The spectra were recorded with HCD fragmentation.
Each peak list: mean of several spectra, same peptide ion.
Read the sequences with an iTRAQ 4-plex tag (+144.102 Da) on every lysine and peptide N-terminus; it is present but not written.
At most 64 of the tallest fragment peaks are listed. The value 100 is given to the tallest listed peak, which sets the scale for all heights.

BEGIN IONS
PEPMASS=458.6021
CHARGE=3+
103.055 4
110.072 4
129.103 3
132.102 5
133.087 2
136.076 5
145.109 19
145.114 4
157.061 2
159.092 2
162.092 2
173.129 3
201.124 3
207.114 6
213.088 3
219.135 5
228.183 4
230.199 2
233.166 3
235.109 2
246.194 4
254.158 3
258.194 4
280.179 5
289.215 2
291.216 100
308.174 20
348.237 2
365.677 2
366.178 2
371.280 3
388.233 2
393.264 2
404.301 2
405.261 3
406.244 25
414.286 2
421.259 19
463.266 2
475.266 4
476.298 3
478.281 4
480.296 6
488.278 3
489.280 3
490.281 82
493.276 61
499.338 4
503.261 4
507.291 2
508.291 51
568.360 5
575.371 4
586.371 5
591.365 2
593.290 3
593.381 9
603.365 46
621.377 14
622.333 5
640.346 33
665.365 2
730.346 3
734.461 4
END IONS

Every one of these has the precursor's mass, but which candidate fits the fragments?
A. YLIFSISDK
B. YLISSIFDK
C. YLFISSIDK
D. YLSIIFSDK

D
The b and y ion matches total 5 for A, 5 for B, 4 for C and 9 for D.

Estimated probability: 99%
Labelled peaks:
291.216	y1
490.281	b3-H2O
493.276	y3
508.291	b3
603.365	b4-H2O
640.346	y4
406.244	y2
308.174	b1
421.259	b2
145.109	whole tag
621.377	b4
593.381	a4
207.114	FS-CO internal
480.296	a3
622.333	y4-H2O
136.076	Y immonium
280.179	a1
475.266	y3-H2O
734.461	b5
201.124	LS internal
173.129	LS-CO internal
235.109	FS internal
393.264	a2
388.233	y2-H2O